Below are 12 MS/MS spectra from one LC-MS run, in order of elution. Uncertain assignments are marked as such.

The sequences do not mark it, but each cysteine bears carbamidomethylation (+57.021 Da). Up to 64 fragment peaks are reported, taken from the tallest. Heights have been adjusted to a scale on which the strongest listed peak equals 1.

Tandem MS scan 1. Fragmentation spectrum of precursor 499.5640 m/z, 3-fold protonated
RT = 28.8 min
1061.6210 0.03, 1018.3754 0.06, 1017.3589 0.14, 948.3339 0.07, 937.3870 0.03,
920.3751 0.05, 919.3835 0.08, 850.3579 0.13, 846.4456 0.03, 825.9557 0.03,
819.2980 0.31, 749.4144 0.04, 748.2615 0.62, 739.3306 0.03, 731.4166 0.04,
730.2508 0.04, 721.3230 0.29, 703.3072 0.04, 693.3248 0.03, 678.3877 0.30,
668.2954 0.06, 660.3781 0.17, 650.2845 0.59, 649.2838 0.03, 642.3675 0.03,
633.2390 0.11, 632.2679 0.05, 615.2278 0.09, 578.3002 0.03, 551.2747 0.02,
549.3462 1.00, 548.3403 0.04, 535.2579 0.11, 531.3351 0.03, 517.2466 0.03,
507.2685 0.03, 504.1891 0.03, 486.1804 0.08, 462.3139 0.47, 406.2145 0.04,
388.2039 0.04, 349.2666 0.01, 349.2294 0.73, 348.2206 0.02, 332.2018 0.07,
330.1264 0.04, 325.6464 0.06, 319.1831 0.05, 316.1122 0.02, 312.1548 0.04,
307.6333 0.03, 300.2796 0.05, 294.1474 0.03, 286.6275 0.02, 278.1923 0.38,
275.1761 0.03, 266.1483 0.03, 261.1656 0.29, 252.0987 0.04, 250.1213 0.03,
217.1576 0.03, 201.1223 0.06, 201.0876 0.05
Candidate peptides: {"R(+6)S(ph)SSEDAESLAPR(+6)": "85%", "R(+6)SS(ph)SEDAESLAPR(+6)": "10%"}
Mods: a heavy SILAC label on R1, phosphorylation on S2 and a heavy SILAC label on R13
Elemental formula: C43[13C]12H94N19O27P
Mass error: -0.3 ppm
Protein match: La-related protein 7 (LARP7, Q4G0J3)
Species: Homo sapiens
Fragment annotation, taking the likeliest candidate:
ion	m/z
AE internal	201.09
SL internal	201.12
y2-NH3+	261.17
y5++	275.18
y2+	278.19
EDA internal	316.11
b3-H3PO4+	319.18
b6-H3PO4++	325.65
b2+	330.13
y3-NH3+	332.20
y3+	349.23
b4-H3PO4+	406.21
y4+	462.31
b4-H2O+	486.18
b4+	504.19
y5-H2O+	531.34
b5-H3PO4+	535.26
y5+	549.35
b5-H2O+	615.23
b5+	633.24
b6-H3PO4+	650.28
y6-H2O+	660.38
y6+	678.39
b7-H3PO4+	721.32
b6-H2O+	730.25
y7-H2O+	731.42
b6+	748.26
b7+	819.30
y8-H2O+	846.45
b8-H3PO4+	850.36
b9-H3PO4+	937.39
b8+	948.33
b9-H2O+	1017.36

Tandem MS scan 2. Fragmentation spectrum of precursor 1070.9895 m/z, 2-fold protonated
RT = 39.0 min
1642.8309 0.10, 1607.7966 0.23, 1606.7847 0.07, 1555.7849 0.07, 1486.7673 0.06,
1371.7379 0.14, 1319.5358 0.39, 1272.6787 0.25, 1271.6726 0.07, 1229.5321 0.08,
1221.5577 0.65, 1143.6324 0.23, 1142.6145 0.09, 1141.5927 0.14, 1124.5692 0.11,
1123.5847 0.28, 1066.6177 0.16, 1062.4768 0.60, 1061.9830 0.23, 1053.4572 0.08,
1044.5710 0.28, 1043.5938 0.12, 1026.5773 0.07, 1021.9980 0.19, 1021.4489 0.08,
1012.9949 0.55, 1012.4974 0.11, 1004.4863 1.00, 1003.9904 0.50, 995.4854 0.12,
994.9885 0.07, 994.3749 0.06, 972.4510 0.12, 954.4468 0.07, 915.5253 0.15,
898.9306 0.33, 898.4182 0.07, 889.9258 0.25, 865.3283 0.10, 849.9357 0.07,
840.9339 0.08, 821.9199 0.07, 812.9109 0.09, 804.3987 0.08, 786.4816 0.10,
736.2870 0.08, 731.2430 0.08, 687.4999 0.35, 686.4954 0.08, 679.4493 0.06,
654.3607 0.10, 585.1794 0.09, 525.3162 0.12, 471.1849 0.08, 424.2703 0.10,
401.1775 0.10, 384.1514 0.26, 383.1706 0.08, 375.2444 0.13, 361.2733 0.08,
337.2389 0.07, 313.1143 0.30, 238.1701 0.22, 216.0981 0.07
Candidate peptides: {"QSNASS(ph)DVEVEEK(+4)ETSVSK(+4)": "95%"}
Mods: phosphorylation on S6, a SILAC label on K13 and a SILAC label on K19
Elemental formula: C82H130[2H]8N23O41P
Mass error: -0.7 ppm
Protein match: PC4 and SFRS1-interacting protein (PSIP1, O75475)
Species: Homo sapiens
Fragment annotation:
ion	m/z
b2+	216.10
y2+	238.17
b3-NH3+	313.11
y3+	337.24
b4-H2O+	383.17
b4-NH3+	384.15
b4+	401.18
y4+	424.27
b5-NH3+	471.18
y5+	525.32
y6+	654.36
y7+	786.48
y15-H3PO4++	821.92
y8+	915.53
y17-H2O++	954.45
precursor-H3PO4++	1022.00
y9+	1044.57
precursor-H2O++	1061.98
precursor-NH3++	1062.48
y10+	1143.63
y11+	1272.68
y12+	1371.74
y13+	1486.77
y14-H3PO4+	1555.78
y15-H3PO4+	1642.83

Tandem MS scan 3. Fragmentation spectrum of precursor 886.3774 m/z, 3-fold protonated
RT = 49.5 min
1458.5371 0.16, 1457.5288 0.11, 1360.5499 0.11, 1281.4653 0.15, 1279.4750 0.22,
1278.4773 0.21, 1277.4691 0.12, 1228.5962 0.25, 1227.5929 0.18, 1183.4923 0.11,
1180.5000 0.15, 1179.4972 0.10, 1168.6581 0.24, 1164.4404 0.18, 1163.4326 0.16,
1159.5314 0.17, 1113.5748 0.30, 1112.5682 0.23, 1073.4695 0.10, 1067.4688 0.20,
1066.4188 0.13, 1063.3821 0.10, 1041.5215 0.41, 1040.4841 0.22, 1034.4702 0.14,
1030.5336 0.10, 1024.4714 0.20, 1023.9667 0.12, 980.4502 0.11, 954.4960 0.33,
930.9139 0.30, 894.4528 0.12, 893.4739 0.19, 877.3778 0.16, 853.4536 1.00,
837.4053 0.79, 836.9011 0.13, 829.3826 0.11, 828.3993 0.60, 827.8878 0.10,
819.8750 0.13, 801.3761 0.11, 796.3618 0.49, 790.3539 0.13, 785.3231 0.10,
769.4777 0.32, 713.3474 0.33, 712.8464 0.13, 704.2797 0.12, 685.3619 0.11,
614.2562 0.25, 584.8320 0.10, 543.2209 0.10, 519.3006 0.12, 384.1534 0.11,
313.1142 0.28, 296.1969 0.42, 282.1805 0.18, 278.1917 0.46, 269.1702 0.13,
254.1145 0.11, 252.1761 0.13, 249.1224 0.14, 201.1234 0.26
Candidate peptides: {"ATS(ph)PSSSVSGDFDDGHHSVSTPGPSR(+6)": "75%", "AT(ph)SPSSSVSGDFDDGHHSVSTPGPSR(+6)": "15%", "other": "10%"}
Protein match: Protein polybromo-1 (PBRM1, Q86U86)
Species: Homo sapiens
Fragment annotation, taking the likeliest candidate:
ion	m/z
y5+	519.30
y15++	801.38
y9+	893.47
y18++	930.91
y19++	980.45
y20++	1023.97
y20++ 13C	1024.47
y10+	1030.53
y21++	1067.47
y23++	1159.53

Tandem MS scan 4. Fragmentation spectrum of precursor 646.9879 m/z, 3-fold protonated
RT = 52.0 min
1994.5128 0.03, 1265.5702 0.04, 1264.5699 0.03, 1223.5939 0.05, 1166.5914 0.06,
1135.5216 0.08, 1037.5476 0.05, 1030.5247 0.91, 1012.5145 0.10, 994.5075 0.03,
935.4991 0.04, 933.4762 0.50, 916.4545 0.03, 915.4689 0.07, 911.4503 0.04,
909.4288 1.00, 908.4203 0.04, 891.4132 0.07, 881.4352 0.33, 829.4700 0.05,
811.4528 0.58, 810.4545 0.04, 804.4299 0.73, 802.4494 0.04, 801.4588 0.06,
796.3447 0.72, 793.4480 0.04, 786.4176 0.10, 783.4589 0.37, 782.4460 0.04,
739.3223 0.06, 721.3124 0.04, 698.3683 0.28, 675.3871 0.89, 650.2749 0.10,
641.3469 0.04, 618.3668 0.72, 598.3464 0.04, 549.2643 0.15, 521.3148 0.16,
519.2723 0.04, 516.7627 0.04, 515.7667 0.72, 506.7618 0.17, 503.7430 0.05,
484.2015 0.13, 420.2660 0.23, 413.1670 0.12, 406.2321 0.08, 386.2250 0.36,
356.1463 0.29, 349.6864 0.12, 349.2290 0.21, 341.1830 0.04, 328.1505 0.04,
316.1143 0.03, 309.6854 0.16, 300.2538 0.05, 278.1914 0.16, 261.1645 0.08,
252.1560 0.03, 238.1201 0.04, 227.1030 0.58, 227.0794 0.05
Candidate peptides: {"R(+6)GPS(ph)PSAGLPEEGPTAAPR(+6)": "99%"}
Mods: a heavy SILAC label on R1, phosphorylation on S4 and a heavy SILAC label on R19
Elemental formula: C66[13C]12H128N25O30P
Mass error: +1.0 ppm
Protein match: TRIO and F-actin-binding protein (TRIOBP, Q9H2D6)
Species: Homo sapiens
Fragment annotation:
ion	m/z
PE internal	227.10
y5-H2O++	252.16
y2+	278.19
y6++	309.69
EEG internal	316.11
PTAA internal	341.18
y3+	349.23
b8-H3PO4++	349.69
PEE internal	356.15
b4-H3PO4+	386.23
b9-H3PO4++	406.23
PEEG internal	413.17
y4+	420.27
b4+	484.20
b10++	503.74
y10-H2O++	506.76
y10++	515.77
b11-H3PO4++	519.27
y5+	521.31
y6+	618.37
b7-H3PO4+	641.35
b6-H2O+	650.27
y7+	675.39
b8-H3PO4+	698.37
b7-H2O+	721.31
b7+	739.32
y8-H2O+	786.42
b8+	796.34
y8+	804.43
b9-H3PO4+	811.45
a9+	881.44
b9-H2O+	891.41
b9+	909.43
y9-H2O+	915.47
y9-NH3+	916.45
y9+	933.48
y10-H2O+	1012.51
y10+	1030.52
b11-H3PO4+	1037.55
b11+	1135.52
b12-H3PO4+	1166.59
b12+	1264.57
b12+ 13C	1265.57

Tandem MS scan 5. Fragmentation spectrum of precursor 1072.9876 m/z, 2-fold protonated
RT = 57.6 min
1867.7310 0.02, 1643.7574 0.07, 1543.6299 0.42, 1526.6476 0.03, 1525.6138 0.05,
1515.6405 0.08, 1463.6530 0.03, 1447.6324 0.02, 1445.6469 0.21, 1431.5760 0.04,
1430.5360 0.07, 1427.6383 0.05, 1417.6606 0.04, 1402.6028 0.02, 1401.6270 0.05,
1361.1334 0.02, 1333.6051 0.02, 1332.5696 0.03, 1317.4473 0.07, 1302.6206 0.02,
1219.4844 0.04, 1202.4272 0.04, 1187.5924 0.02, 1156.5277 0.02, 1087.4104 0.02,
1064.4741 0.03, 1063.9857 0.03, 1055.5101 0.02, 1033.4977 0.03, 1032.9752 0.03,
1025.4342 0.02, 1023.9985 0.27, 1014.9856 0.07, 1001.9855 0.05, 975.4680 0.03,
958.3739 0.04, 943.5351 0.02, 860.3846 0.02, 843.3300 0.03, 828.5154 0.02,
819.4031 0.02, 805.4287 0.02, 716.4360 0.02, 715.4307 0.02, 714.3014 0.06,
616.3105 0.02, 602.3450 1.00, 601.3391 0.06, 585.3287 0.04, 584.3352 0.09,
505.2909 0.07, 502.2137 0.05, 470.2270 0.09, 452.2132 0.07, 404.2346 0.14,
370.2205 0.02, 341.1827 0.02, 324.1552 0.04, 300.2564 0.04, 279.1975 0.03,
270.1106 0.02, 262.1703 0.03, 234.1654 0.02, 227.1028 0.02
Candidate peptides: {"AR(+6)TS(ph)PDEDEDDLLPPEQK(+4)": "90%", "AR(+6)T(ph)SPDEDEDDLLPPEQK(+4)": "5%"}
Mods: a heavy SILAC label on R2, phosphorylation on S4 and a SILAC label on K18
Elemental formula: C79[13C]6H132[2H]4N23O39P
Mass error: +2.4 ppm
Protein match: Transcription factor E2-alpha (TCF3, P15923)
Species: Homo sapiens
Fragment annotation, taking the likeliest candidate:
ion	m/z
PE internal	227.10
b2+	234.17
y2-NH3+	262.17
y2+	279.20
PPE internal	324.16
b4-H3PO4+	404.23
PPEQ internal	452.21
b4+	502.21
y4+	505.29
y5-H2O+	584.34
y5-NH3+	585.33
y5+	602.35
b6-H3PO4+	616.31
b6+	714.30
y6+	715.43
y7+	828.52
b7+	843.33
b8-H3PO4+	860.38
y8+	943.54
b8+	958.37
precursor-H3PO4++	1024.00
precursor-H2O++	1063.99
precursor-NH3++	1064.47
b9+	1087.41
y10+	1187.59
b10+	1202.43
b11-H3PO4+	1219.48
y11+	1302.62
b11+	1317.45
b12-H3PO4+	1332.57
b12+	1430.54
b13-H3PO4+	1445.65
b13-H2O+	1525.61
b13+	1543.63
y14+	1643.76

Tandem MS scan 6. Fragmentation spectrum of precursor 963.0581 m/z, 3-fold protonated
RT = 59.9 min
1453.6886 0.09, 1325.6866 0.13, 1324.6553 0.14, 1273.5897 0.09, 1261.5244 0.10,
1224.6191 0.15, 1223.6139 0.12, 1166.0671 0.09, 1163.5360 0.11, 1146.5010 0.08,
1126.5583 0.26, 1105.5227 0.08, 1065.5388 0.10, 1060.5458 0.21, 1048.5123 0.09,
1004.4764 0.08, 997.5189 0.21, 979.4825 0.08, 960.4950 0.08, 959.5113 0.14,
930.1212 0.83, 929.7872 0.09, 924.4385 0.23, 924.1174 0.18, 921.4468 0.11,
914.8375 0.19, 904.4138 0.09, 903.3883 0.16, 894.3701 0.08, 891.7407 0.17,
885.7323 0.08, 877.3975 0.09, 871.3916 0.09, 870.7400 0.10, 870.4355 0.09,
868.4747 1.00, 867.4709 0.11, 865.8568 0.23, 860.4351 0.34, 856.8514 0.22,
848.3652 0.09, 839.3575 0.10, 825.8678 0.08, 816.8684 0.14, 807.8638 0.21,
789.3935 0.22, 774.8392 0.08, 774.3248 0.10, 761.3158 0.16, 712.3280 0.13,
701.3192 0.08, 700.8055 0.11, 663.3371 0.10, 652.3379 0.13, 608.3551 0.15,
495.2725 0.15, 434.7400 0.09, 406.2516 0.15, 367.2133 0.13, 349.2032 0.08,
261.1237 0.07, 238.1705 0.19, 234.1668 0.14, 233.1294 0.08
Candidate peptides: {"LPQQDHTTT(ph)TDS(ph)EM(ox)EEPYLQESK(+4)": "55%", "LPQQDHTTTT(ph)DS(ph)EM(ox)EEPYLQESK(+4)": "30%", "LPQQDHTTT(ph)T(ph)DSEM(ox)EEPYLQESK(+4)": "5%"}
Protein match: Polyhomeotic-like protein 2 (PHC2, Q8IXK0)
Species: Homo sapiens
Fragment annotation, taking the likeliest candidate:
ion	m/z
y2+	238.17
y3-H2O+	349.20
y3+	367.21
y7++	434.74
y4+	495.27
y5+	608.36
y7+	868.47
b8-NH3+	904.41
b8+	921.45
y8+	997.52
b9-H3PO4+	1004.48
b10-H3PO4+	1105.52
y9+	1126.56
y10+	1273.59

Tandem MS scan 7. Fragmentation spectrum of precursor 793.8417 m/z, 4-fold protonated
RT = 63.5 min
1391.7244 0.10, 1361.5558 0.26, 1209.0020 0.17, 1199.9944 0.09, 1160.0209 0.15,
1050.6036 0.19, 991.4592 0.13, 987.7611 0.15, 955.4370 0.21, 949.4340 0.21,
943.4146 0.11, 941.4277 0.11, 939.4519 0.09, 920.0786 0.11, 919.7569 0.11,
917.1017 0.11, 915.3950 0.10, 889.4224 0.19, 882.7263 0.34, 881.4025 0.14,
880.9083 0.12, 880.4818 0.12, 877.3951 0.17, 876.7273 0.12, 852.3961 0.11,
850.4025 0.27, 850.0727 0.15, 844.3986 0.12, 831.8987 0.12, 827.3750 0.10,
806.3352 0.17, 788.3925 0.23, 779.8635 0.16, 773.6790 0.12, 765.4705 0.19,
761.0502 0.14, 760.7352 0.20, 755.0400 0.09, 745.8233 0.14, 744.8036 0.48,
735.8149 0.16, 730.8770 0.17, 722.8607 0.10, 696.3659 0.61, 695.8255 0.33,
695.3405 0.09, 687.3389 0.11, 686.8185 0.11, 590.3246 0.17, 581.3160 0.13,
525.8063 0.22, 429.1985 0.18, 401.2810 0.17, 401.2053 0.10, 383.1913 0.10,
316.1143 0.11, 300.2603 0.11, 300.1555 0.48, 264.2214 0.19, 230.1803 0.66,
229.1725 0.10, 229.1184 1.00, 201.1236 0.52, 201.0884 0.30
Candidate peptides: {"LDAEPK(+4)PCS(ph)DTNSDS(ph)PDEGLDHNIHIK(+4)": "90%", "LDAEPK(+4)PCSDT(ph)NSDS(ph)PDEGLDHNIHIK(+4)": "5%"}
Mods: a SILAC label on K6, phosphorylation on S9, phosphorylation on S15 and a SILAC label on K27
Elemental formula: C124H188[2H]8N36O55P2S
Mass error: +1.0 ppm
Protein match: Zinc finger protein Rlf (RLF, Q13129)
Species: Homo sapiens
Fragment annotation, taking the likeliest candidate:
ion	m/z
AE internal	201.09
a2+	201.12
b2+	229.12
PK(+4) internal	230.18
y2+	264.22
b3+	300.16
DAE internal	316.11
a4+	401.21
y3+	401.28
b4+	429.20
y9++	525.81
y10-H2O++	581.32
y10++	590.32
y12++	696.37
y13-H3PO4++	730.88
y6+	765.47
y13++	779.86
y14-H3PO4++	788.39
y15-H3PO4++	831.90
y23+++	915.40
y17-H3PO4++	939.45
y9+	1050.60
y21-H3PO4++	1209.00
y12+	1391.72

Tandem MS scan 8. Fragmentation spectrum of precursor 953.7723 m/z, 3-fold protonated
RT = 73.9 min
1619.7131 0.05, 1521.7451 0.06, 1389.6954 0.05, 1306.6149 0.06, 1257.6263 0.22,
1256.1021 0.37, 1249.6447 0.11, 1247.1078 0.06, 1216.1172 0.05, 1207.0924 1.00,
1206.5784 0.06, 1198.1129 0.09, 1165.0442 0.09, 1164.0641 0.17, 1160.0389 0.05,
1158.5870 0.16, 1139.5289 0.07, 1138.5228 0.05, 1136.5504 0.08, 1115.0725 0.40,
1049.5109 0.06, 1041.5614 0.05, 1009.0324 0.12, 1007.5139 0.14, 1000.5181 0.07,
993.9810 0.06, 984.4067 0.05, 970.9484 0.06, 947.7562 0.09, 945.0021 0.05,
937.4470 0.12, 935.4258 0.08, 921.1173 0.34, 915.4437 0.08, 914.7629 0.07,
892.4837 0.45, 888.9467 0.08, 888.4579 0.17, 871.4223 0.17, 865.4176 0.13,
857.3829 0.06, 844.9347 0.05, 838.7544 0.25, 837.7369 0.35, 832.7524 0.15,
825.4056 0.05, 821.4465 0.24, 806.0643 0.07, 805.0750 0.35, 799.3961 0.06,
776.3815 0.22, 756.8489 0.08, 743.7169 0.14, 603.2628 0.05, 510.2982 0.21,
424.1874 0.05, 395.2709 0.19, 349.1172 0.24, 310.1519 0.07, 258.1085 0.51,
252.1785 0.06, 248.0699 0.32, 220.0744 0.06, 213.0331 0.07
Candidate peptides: {"SCTPSPDQISHR(+6)AS(ph)LEDAPVDDLTR(+6)": "98%"}
Mods: a heavy SILAC label on R12, phosphorylation on S14 and a heavy SILAC label on R25
Elemental formula: C101[13C]12H184N35O47PS
Mass error: +0.2 ppm
Protein match: Zinc finger CCCH-type antiviral protein 1 (ZC3HAV1, Q7Z2W4)
Species: Homo sapiens
Fragment annotation:
ion	m/z
a2+	220.07
b2+	248.07
b3+	349.12
y3+	395.27
y4+	510.30
b14-H3PO4++	756.85
y7+	821.45
y14++	825.41
y22+++	837.74
y15-H3PO4++	844.93
y23+++	871.42
y16-H3PO4++	888.46
y8+	892.48
precursor-H3PO4+++	921.12
b17-H3PO4++	935.43
y16++	937.45
y17-H3PO4++	945.00
precursor-H2O+++	947.76
b18-H3PO4++	970.95
b17++	984.41
y17++	993.98
y9+	1007.51
y18-H3PO4++	1009.03
y18-NH3++	1049.51
y20-H3PO4++	1115.07
y10+	1136.55
y21-H3PO4++	1158.59
y20++	1164.06
y22-H2O++	1247.11
y11+	1249.64
y22++	1256.10
y23-H3PO4++	1257.63
y23++	1306.61
y13-H3PO4+	1389.70

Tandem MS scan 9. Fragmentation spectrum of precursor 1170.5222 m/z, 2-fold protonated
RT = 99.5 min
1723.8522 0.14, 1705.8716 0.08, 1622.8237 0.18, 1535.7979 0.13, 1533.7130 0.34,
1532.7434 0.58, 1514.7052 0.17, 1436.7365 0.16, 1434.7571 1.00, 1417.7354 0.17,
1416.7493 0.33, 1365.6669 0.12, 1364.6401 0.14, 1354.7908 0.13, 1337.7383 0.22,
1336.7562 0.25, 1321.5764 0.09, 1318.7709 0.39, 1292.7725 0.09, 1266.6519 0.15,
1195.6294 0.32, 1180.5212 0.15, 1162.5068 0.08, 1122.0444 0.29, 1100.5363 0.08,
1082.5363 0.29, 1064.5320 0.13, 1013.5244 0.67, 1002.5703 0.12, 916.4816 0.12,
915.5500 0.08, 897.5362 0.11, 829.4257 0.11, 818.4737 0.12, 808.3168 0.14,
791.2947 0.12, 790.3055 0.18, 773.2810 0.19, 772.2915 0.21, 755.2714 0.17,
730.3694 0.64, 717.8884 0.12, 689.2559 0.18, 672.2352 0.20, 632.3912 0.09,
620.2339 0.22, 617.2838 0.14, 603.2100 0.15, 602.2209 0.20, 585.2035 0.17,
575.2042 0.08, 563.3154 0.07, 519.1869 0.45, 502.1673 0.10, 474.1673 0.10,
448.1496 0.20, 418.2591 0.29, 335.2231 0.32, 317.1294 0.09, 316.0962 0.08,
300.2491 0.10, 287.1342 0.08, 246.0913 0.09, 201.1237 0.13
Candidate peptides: {"DSMNATSTPAALS(ph)PSVLTT(ph)PSK(+4)": "95%"}
Mods: phosphorylation on S13, phosphorylation on T19 and a SILAC label on K22
Elemental formula: C91H152[2H]4N24O41P2S
Mass error: -0.4 ppm
Protein match: Protein HIRA (HIRA, P54198)
Species: Homo sapiens
Fragment annotation:
ion	m/z
MN internal	246.09
NAT internal	287.13
b3-H2O+	316.10
MNA internal	317.13
y3+	335.22
y4-H3PO4+	418.26
b4+	448.15
b5-NH3+	502.17
b5+	519.19
b6-H2O+	602.22
b6-NH3+	603.21
y5+	617.28
b6+	620.23
y6-H3PO4+	632.39
b7-H2O+	689.26
y14-H3PO4++	717.89
y6+	730.37
b8-H2O+	790.31
b8-NH3+	791.29
b8+	808.32
y9-H3PO4+	915.55
y9+	1013.52
y10-H3PO4+	1082.54
y10-H2O+	1162.51
y10+	1180.52
y11-H3PO4+	1195.63
y12-H3PO4+	1266.65
y12+	1364.64
y14-H3PO4+	1434.76
y14-H2O+	1514.71
y14+	1532.74
y15-H3PO4+	1535.80
y16-H3PO4+	1622.82

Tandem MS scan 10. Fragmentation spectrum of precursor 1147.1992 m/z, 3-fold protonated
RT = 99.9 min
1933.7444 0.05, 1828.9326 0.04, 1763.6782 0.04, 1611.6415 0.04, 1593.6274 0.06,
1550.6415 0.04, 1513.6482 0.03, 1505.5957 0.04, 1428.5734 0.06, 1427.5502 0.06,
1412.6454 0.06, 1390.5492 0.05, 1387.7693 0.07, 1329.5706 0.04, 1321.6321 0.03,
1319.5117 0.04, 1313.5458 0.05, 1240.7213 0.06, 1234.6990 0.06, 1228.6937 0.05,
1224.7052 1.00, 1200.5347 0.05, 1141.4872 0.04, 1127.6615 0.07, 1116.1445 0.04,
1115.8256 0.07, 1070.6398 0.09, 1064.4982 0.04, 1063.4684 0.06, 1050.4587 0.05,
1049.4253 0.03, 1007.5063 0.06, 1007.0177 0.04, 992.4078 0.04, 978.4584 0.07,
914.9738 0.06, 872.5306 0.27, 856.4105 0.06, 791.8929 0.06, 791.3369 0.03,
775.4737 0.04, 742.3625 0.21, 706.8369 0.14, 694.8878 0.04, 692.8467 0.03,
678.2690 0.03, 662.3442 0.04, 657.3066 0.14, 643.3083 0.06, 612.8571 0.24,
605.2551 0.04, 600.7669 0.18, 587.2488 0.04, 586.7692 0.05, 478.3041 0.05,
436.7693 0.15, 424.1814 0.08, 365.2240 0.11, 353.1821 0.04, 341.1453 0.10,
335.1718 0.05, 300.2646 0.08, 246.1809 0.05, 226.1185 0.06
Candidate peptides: {"T(ph)SSDSALHTSVM(ox)NPSPQDTYPGPTPPSILPSR(+6)": "20%", "TSSDS(ph)ALHTSVM(ox)NPSPQDTYPGPTPPSILPSR(+6)": "20%", "TSS(ph)DSALHTSVM(ox)NPSPQDTYPGPTPPSILPSR(+6)": "15%", "TS(ph)SDSALHTSVM(ox)NPSPQDTYPGPTPPSILPSR(+6)": "15%", "other": "30%"}
Fragment annotation, taking the likeliest candidate:
ion	m/z
PQ internal	226.12
PQD internal	341.15
PGPT internal	353.18
y3+	365.22
y8++	436.77
y4+	478.30
PQDTY internal	605.26
y12++	612.86
y7+	775.47
y8+	872.53
y17++	914.97
y19++	1007.02
y10+	1070.64
y11+	1127.66
y12+	1224.71
b13-H3PO4+	1329.57
y13+	1387.77
b13+	1427.55
b15-H3PO4+	1513.65
b15-H2O+	1593.63
b15+	1611.64
y17+	1828.93
b18-H2O+	1933.74

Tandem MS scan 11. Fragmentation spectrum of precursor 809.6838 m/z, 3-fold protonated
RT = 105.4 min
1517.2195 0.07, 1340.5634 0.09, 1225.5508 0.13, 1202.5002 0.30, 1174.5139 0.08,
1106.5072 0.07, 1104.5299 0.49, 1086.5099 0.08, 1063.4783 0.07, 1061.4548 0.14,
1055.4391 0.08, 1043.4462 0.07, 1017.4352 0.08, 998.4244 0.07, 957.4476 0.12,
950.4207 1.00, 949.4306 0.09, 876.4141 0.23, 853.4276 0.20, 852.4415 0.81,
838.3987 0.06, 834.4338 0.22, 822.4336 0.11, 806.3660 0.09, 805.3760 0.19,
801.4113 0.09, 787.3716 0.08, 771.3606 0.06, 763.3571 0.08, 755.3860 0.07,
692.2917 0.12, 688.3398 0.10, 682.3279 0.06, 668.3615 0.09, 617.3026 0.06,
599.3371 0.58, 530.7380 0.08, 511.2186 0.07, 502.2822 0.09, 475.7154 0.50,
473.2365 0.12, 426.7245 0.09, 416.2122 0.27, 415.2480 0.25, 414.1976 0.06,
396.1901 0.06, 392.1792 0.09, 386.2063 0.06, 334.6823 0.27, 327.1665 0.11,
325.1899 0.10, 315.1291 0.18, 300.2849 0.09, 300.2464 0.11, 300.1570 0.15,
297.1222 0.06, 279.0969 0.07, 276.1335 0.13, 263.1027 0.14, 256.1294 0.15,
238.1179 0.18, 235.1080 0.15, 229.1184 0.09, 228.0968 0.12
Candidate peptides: {"S(ph)TGSVDYLALDFQPSS(ph)PSPHR(+6)": "45%", "STGS(ph)VDYLALDFQPSS(ph)PSPHR(+6)": "30%", "ST(ph)GSVDYLALDFQPSS(ph)PSPHR(+6)": "15%"}
Protein match: GRB2-associated-binding protein 2 (GAB2, Q9UQC2)
Species: Homo sapiens
Fragment annotation, taking the likeliest candidate:
ion	m/z
b3-H3PO4+	228.10
LD internal	229.12
DF-CO internal	235.11
DF internal	263.10
FQ internal	276.13
DY internal	279.10
ALD internal	300.16
b4-H3PO4+	315.13
y6-H3PO4++	334.68
DYL internal	392.18
b5-H3PO4+	414.20
y3+	415.25
y8-H3PO4++	426.72
y8++	475.72
y4+	502.28
y9-H2O++	530.74
y5+	599.34
y6-H3PO4+	668.36
b7-H3PO4+	692.29
y7-H3PO4+	755.39
b8-H3PO4+	805.38
y8-H3PO4+	852.44
b9-H3PO4+	876.41
y16-H2O++	949.43
y8+	950.42
y9-NH3+	1061.45
b11-H3PO4+	1104.53
b11+	1202.50
y10+	1225.55
y11+	1340.56

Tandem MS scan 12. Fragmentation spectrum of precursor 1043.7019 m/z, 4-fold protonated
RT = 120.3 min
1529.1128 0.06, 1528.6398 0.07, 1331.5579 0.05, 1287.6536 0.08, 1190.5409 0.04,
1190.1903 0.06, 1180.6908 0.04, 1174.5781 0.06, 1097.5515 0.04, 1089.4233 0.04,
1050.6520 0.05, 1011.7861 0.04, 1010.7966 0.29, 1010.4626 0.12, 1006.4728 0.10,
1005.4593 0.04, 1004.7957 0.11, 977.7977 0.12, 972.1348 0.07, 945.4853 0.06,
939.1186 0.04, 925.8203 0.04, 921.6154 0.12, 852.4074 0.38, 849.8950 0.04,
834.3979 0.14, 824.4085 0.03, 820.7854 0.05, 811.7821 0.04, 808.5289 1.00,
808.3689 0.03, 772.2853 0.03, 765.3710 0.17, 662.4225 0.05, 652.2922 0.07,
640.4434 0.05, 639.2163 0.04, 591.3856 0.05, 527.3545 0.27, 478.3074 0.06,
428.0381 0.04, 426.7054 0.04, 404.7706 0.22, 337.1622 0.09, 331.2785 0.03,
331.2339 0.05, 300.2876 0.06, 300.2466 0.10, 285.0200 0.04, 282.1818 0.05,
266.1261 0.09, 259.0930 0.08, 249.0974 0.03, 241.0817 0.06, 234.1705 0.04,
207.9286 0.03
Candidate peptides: {"HQAPSMLSPGPALS(ph)S(ph)DS(ph)DKEGEDEGTEEELPALPVLAK": "30%", "HQAPSMLSPGPALSS(ph)DS(ph)DKEGEDEGT(ph)EEELPALPVLAK": "20%", "HQAPSMLSPGPALS(ph)S(ph)DSDKEGEDEGT(ph)EEELPALPVLAK": "15%", "HQAPSMLSPGPALS(ph)SDS(ph)DKEGEDEGT(ph)EEELPALPVLAK": "15%", "other": "20%"}
Fragment annotation, taking the likeliest candidate:
ion	m/z
EE-H2O internal	241.08
b2-NH3+	249.10
EE internal	259.09
b2+	266.13
PAL internal	282.18
y3+	331.23
b3+	337.16
y8++	404.77
b8++	426.71
y5+	527.35
PALPVL internal	591.39
y6+	640.44
b6+	652.29
b7+	765.37
y8+	808.53
a8+	824.41
b8-H2O+	834.40
b8+	852.41
y9+	921.62
b10+	1006.47
y10+	1050.65
b20-H3PO4++	1089.42
b12+	1174.58
b13+	1287.65

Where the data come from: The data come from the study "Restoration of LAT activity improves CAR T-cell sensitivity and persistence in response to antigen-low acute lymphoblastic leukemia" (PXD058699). The sample was taken from Homo sapiens. SDS/TCEP lysis, SP3 digestion with Lys-C/trypsin, TiO2 then Fe-NTA phosphopeptide enrichment, high-pH C18 fractionation into 12 concatenated fractions; SILAC (light/medium/heavy) analysed on Q Exactive HF-X. Sample conditions: strain: Jurkat (CD22BBz CAR clone) co-incubated with NALM6; material: cells; time: 15 min co-incubation; extract: phosphopeptides (TiO2 and Fe-NTA enrichment); fraction: high pH fraction 5. Digestion enzyme: trypsin. Precursors were fragmented using HCD; instrument: Q Exactive HF-X.